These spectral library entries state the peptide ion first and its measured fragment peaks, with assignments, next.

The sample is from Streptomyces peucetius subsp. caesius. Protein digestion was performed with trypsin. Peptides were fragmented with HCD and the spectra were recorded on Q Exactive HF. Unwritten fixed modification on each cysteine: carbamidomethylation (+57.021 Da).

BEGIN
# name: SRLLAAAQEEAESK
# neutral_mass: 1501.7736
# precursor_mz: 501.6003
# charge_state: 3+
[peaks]
110.072:224 120.081:241 127.087:253 129.103:1000[y1-H2O] 130.087:437[y1-NH3]
136.076:413 141.102:368 143.118:575 147.113:384[y1] 155.082:262
157.134:169 158.093:155 171.113:155 175.120:854 185.129:238
185.165:224 199.180:194 200.103:145 201.088:170 234.146:485[y2]
240.134:157 241.082:167 252.135:202 258.145:694 276.157:304
284.198:152 288.204:382 290.147:162 292.697:148 301.515:221
310.140:238 312.119:196 345.178:150[y3-H2O] 375.237:163 387.272:510
434.226:242[y4] 469.246:141 470.309:163[b4] 474.303:252 485.737:141
486.338:232 498.340:206 513.350:206[a5] 518.200:328 541.348:649[b5]
554.270:236 563.269:216[y5] 574.785:173 584.389:378[a6] 605.302:302
612.384:929[b6] 617.272:153 623.310:242 637.364:181 655.428:180[a7]
661.330:248 674.294:151[y6-H2O] 683.415:369[b7] 692.310:343[y6] 718.390:312
734.416:239 803.338:325[y7-NH3] 819.333:155 873.412:215
END
Estimated confidence: very strong

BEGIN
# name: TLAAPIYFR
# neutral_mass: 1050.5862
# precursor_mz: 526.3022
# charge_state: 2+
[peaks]
74.061:36[a1] 84.045:37 84.081:25 86.097:312[L/I immonium] 87.056:20
101.071:96 102.055:31 110.072:37 115.087:31[internal AA-CO] 120.081:70[F immonium]
129.102:43 136.076:56[Y immonium] 141.103:46[internal AP-CO] 142.123:23 143.082:17[internal AA]
143.118:71 157.134:27[internal LA-CO] 158.092:21[y1-NH3] 159.092:18 169.097:68[internal AP]
169.134:21 171.113:17 171.149:41 175.119:135[y1] 183.149:65[internal PI-CO]
185.128:35[internal LA] 185.165:17 187.144:1000[a2] 197.128:41[b2-H2O] 199.144:45
200.140:50 211.143:56[internal PI] 214.119:29 215.139:418[b2] 224.356:25
228.134:38 240.135:18[internal AAP] 241.155:21 268.165:39[b3-H2O] 283.145:18
286.176:206[b3] 288.204:26 301.510:19 313.187:162 322.188:21[y2]
327.202:51 348.197:97[y5^2] 374.208:21[internal PIY] 398.275:21 399.279:30
400.230:29 426.273:23 468.226:22[y3-NH3] 485.249:47[y3] 564.333:20
598.335:21[y4] 614.397:21 621.036:34 621.368:31 678.368:35[y5-NH3]
695.389:360[y5] 766.426:104[y6] 786.445:21 837.462:358[y7]
END
Estimated confidence: very strong

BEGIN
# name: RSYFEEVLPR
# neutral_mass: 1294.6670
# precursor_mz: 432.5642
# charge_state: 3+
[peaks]
91.055:49 98.985:155 102.055:468[E immonium] 103.054:44 110.072:153
112.087:92[R-NH3 immonium] 115.087:72 116.071:47 120.081:1000[F immonium] 123.117:30
129.103:96 130.050:94 130.086:42 136.076:194[Y immonium] 140.082:64
143.118:101 147.113:84 155.081:39 157.109:44[y1-H2O] 158.093:87[y1-NH3]
169.133:32 175.119:581[y1] 183.113:39 185.164:55[internal VL-CO] 201.123:49[internal EV-CO]
208.953:43 210.950:50 212.138:43 213.160:34[internal VL] 216.123:69
218.128:61 229.119:56[internal EV] 229.155:58 241.081:56[internal EE-H2O] 244.140:60[b2]
255.145:310[y2-NH3] 259.092:35[internal EE] 272.172:607[y2] 301.495:37 301.532:33
368.228:48[y3-NH3] 379.209:241[a3] 385.256:391[y3] 407.204:447[b3] 414.710:37
484.325:507[y4] 506.275:66 509.250:31 526.278:292[a4] 554.274:371[b4]
595.355:84[y5-H2O] 613.367:319[y5] 651.370:39 655.319:145[a5] 666.289:38[b5-NH3]
683.315:315[b5] 693.386:31 706.387:77 724.395:59[y6-H2O] 742.411:57[y6]
784.360:109[a6] 812.354:271[b6] 883.429:35[a7] 911.420:47[b7]
END
Estimated confidence: very strong

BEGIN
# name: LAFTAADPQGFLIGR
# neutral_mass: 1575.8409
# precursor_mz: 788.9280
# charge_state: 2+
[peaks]
110.072:24 115.087:23 120.081:356[F immonium] 129.103:36 136.076:42
145.097:26[internal TA-CO] 147.113:17 155.082:30[internal TA-H2O] 157.134:81[a2] 169.097:19
173.093:66[internal TA] 175.120:58[y1] 176.107:27 185.129:153[b2] 191.118:27[internal AF-CO]
197.128:21 211.144:26 219.112:22[internal AF] 221.130:51[internal FT-CO] 221.866:16
226.119:42[internal PQ] 231.113:76[internal FT-H2O] 232.141:111[y2] 241.156:16 244.130:28[internal TAA]
249.123:70[internal FT] 256.165:25 258.109:24[internal AAD] 268.167:46 286.176:21
287.176:48 301.527:29 302.149:119[internal AFT-H2O] 320.161:45[internal AFT] 332.197:34[b3]
339.203:59 345.225:26[y3] 357.216:21 359.159:39[internal TAAD] 373.186:56
391.198:41[internal AFTA] 410.243:22 415.234:33[b4-H2O] 441.247:30 444.267:42
458.310:43[y4] 476.287:20[a5] 486.271:29[b5-H2O] 504.281:22[b5] 506.225:24
511.254:17 543.287:22 557.310:17[b6-H2O] 605.380:17[y5] 662.400:73[y6]
870.483:30[y8-NH3] 887.510:1000[y8] 1002.538:142[y9] 1073.576:156[y10] 1144.611:110[y11]
1146.611:29 1245.665:104[y12] 1246.652:45 1392.718:27[y13]
END
Estimated confidence: very strong

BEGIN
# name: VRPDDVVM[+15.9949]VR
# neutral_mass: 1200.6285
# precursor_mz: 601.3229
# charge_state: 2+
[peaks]
84.045:26 84.081:86 86.097:82 92.296:21 92.862:25
110.072:71 112.087:38[R-NH3 immonium] 115.087:36 129.103:145 147.113:48
157.098:41 158.092:35[y1-NH3] 175.119:131[y1] 183.112:50 197.129:26
212.489:27 223.154:22 225.964:52 225.988:43 226.155:34
239.150:247[b2-NH3] 242.492:21 244.095:35 244.166:247 251.151:43
256.176:129[b2] 257.162:26[y2-NH3] 259.593:26 269.478:23 290.152:23
301.114:33 301.518:30 400.181:42 400.730:121 441.732:33
456.293:31[y4-CH4SO] 458.239:69 459.260:40 468.258:77[b4] 473.740:30[y8^2]
496.260:27 507.777:49 555.364:64 565.793:35 569.323:1000[parent-CH4SO^2]
583.282:96[b5] 619.358:45[y5] 658.329:37 670.391:52[y6-CH4SO] 682.343:32[b6]
702.392:36 708.872:43 753.429:51 781.424:46[b7] 801.452:48
864.455:53[b8-CH4SO] 882.469:203[y8-CH4SO] 946.462:95[y8] 963.552:28
END
Estimated confidence: very strong